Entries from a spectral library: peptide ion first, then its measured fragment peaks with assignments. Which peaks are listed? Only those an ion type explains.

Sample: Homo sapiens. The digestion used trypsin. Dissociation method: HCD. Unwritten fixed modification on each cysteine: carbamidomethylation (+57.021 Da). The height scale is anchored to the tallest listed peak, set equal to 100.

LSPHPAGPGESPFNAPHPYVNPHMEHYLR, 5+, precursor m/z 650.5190
- [102.056,15] imm(E)
- [104.053,6] imm(M)
- [110.072,34] imm(H)
- [120.081,20] imm(F)
- [129.066,6] AG internal
- [169.098,7] PA internal
- [173.129,58] a2
- [175.119,17] y1
- [201.124,49] b2
- [207.124,22] PH-28 internal
- [235.119,100] PH internal
- [284.124,7] PGE internal
- [341.146,10] GPGE internal
- [359.172,12] PFN internal
- [430.209,15] PFNA internal
- [435.235,15] b4
- [460.231,7] PHPAG internal
- [509.237,12] PAGPGE internal
- [541.764,11] y8^2+
- [588.327,13] y4
- [603.326,7] b6
- [660.348,35] b7
- [664.321,9] PFNAPH internal
- [708.009,9] y17^3+
- [717.368,16] y5
- [740.360,30] y18^3+
- [778.380,45] y12^2+
- [814.422,13] b9
- [848.410,29] y6
- [895.435,27] y14^2+
- [938.780,8] y25^3+
- [939.115,17] y25^3+ iso1
- [943.465,29] b10
- [985.469,7] y7
- [1012.485,6] b11-18
- [1030.496,15] b11
- [1082.522,9] y8
- [1555.753,10] y12
P(correct): 99%

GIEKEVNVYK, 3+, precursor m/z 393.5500
- [129.103,67] y1-18
- [130.087,15] y1-17
- [136.077,20] imm(Y)
- [143.119,100] a2
- [147.114,18] y1
- [171.114,10] b2
- [186.125,5] VN-28 internal
- [214.120,7] VN internal
- [240.136,27] EK-18 internal
- [258.146,4] EK internal
- [292.168,6] y2-18
- [310.178,33] y2
- [313.189,3] VNV internal
- [325.153,8] EVN-18 internal
- [343.163,7] EVN internal
- [369.179,9] EKE-18 internal
- [377.186,4] NVY internal
- [387.189,4] EKE internal
- [409.248,10] y3
- [431.739,3] y7-17^2+
- [440.254,8] y7^2+
- [442.232,5] EVNV internal
- [495.770,15] y8-18^2+
- [506.267,6] y4-17
- [523.292,17] y4
- [539.288,2] b5-18
- [557.298,5] b5
- [622.358,12] y5
- [733.393,6] y6-18
- [734.383,7] y6-17
- [751.404,22] y6
P(correct): 90%

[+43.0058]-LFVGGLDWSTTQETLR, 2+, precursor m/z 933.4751
- [120.081,39] imm(F)
- [129.102,12] a1
- [157.097,29] b1
- [175.119,16] y1
- [214.118,3] VGG internal
- [228.134,6] GGL internal
- [288.203,6] y2
- [304.165,100] b2
- [343.161,10] GGLD internal
- [344.182,14] ETL internal
- [361.187,7] FVGG internal
- [375.239,6] a3
- [389.252,12] y3
- [403.233,32] b3
- [460.253,20] b4
- [517.277,24] b5
- [646.356,10] y5
- [747.397,17] y6
- [848.447,24] y7
- [935.480,60] y8
- [1121.561,59] y9
- [1236.584,65] y10
- [1349.666,13] y11
- [1406.696,24] y12
- [1446.676,6] y13-17
- [1463.714,66] y13
- [1562.775,10] y14
P(correct): 99%